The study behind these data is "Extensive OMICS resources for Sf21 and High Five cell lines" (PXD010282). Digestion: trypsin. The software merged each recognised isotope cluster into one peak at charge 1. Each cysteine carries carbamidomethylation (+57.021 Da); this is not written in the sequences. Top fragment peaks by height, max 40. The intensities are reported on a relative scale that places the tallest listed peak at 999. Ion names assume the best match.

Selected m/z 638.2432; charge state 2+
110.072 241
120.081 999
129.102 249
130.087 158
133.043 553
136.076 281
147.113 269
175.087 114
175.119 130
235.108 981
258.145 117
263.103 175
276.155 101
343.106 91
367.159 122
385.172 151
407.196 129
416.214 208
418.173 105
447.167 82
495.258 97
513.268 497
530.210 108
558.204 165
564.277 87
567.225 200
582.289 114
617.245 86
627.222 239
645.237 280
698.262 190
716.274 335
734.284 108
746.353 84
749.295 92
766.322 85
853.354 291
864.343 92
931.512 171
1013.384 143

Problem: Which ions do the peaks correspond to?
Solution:
ion	m/z
y1	147.113
y2	276.155
y3	407.196
y4	567.225
y6	766.322
y7	853.354
y8	1013.384
b2	263.103
y1-H2O	129.102
y1-NH3	130.087
y2-H2O	258.145
y6-NH3	749.295
y7-H2O(2+)	418.173
a2	235.108
int(CSQA)	447.167
imm(F)	120.081
imm(C(cam))	133.043

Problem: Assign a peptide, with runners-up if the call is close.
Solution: DFCSQACMEK
Match probability: 99%

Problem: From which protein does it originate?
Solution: Uncharacterized protein LOC118277789 isoform X1 (LOC118277789, A0A9R0DZV5, Spodoptera frugiperda), residues 781 to 790; it is shared, with other genes numbering 2.